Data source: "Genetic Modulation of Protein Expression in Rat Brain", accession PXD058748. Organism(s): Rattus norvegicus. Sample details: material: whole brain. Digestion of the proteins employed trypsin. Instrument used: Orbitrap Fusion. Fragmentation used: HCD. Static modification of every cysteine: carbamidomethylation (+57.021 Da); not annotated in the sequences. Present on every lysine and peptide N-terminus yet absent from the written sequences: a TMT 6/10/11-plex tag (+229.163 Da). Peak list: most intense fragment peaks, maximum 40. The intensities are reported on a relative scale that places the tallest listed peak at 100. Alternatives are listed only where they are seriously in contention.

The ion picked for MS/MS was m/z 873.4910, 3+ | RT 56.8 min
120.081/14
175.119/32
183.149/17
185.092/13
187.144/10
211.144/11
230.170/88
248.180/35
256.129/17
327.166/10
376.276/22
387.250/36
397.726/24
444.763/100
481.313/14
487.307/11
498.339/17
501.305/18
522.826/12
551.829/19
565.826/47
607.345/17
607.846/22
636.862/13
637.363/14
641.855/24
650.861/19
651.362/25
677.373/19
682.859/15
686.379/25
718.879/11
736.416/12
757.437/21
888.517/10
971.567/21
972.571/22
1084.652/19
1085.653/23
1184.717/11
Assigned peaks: 175.119 y1, 498.339 y4, 757.437 y6, 971.567 y8, 1084.652 y9, 387.250 b3^2+, 888.517 b4, 444.763 b4^2+, 501.305 b5^2+, 565.826 b6^2+, 682.859 b8^2+, 481.313 y4-17, 230.170 tag ion, 972.571 y8 M+1, 1085.653 y9 M+1
Peptide: AKDDLEM[+15.9949]SAVITIMQPILR 99%
Elemental formula: C109[13C]8H202N26[15N]2O34S2
Monoisotopic mass: 2617.4589 Da
Precursor error: -2.9 ppm
Matched intensity: 53%
Bonds covered: 10 of 18
Protein: Inositol 1,4,5-trisphosphate-gated calcium channel ITPR1 (Itpr1, P29994)
Protein's organism: Rattus norvegicus
Order not fixed by the main ion series: A1-D3, M7-S8, A9-V10, T12-I13, M14-Q15, P16-L18